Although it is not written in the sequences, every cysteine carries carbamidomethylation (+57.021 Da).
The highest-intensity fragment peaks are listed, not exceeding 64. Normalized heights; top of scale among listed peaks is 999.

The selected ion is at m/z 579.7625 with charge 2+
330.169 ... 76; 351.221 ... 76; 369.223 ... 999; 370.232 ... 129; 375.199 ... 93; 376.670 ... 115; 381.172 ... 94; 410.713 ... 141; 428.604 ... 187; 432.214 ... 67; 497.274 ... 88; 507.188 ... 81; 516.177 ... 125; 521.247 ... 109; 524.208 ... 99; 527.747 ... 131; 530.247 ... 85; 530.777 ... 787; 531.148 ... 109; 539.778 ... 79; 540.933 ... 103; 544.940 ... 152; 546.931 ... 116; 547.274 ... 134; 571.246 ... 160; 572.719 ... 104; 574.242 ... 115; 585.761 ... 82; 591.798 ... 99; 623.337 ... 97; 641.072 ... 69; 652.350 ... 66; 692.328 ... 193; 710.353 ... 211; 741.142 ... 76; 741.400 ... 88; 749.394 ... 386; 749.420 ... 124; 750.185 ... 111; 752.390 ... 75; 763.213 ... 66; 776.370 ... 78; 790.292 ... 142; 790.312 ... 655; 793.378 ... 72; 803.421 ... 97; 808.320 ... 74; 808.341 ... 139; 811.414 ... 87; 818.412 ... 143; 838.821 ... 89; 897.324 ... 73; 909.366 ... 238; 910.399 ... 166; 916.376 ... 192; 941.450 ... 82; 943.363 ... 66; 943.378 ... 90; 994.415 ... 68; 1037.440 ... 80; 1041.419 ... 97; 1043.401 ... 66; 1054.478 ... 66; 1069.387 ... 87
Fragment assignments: 369.223: y(3); 375.199: y(7)++; 507.188: b(4); 530.777: precursor-H3PO4++; 571.246: precursor-NH3++; 652.350: y(6); 692.328: b(7)-H3PO4; 749.394: y(7); 790.312: b(7); 818.412: y(8)-H3PO4; 916.376: y(8)
Possible peptides:
1. NKS[Phospho]PPADPPR, probability 0.90
PTMs: phosphorylation on S3 | Molecular formula: C46H76N15O18P | Calculated mass: 1157.5230 Da | Backbone bonds with an ion: 4 of 9 | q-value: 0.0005 | Taxon: Homo sapiens | Order not fixed by the main ion series: N1-K2, P5-D7, P8-R10

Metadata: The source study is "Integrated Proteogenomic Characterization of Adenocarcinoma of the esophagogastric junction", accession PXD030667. Sample origin: Homo sapiens. Peptides were produced with trypsin as the protease. Spectra were acquired on autoflex.